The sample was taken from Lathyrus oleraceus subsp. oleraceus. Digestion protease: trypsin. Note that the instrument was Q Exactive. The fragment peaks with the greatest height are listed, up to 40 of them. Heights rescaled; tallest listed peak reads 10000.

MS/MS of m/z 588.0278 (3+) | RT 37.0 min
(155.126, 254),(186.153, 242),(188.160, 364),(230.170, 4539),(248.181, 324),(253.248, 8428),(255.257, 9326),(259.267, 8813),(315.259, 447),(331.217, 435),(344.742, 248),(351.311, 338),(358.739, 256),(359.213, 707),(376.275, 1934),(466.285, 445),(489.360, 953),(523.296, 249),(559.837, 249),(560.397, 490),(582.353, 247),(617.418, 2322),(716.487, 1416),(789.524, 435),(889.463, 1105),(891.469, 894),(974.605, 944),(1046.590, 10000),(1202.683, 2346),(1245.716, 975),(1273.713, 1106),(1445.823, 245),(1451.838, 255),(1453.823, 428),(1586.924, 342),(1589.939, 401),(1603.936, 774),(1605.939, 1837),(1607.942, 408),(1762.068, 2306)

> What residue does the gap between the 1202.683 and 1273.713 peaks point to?
Observed 71.030, residue mass 71.037, matched to alanine (A).

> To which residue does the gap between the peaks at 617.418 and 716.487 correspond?
Gap: 99.069 | Match: valine (V) | Residue mass: 99.068

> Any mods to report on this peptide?
Yes - a TMT 6/10/11-plex tag on the N-terminus, a TMT 6/10/11-plex tag on K2 and a TMT 6/10/11-plex tag on K10.

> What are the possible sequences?
* (+229.16)-EK(+229.16)TNDVGALK(+229.16) (0.99)

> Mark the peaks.
intact tag at 230.170, a(1) at 331.217, b(2)++ at 358.739, b(1) at 359.213, y(1) at 376.275, b(4)++ at 466.285, y(2) at 489.360, y(3) at 560.397, prec-NH3+++ at 582.353, y(4) at 617.418, y(5) at 716.487, a(3) at 789.524, b(5) at 1046.590, b(7) at 1202.683, a(8) at 1245.716, b(8) at 1273.713, prec at 1762.068

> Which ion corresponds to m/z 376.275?
m/z 376.275: y(1), the last residue (K), charge 1+.

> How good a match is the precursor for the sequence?
Referenced to the computed m/z of 588.0274, the error is +0.6 ppm.

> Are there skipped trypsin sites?
The missed-cleavage count is 1, with no cut after K2.

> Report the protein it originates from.
Uncharacterized protein (KIW84_032973, A0A9D4XWD7, Pisum sativum), residues 181 to 190.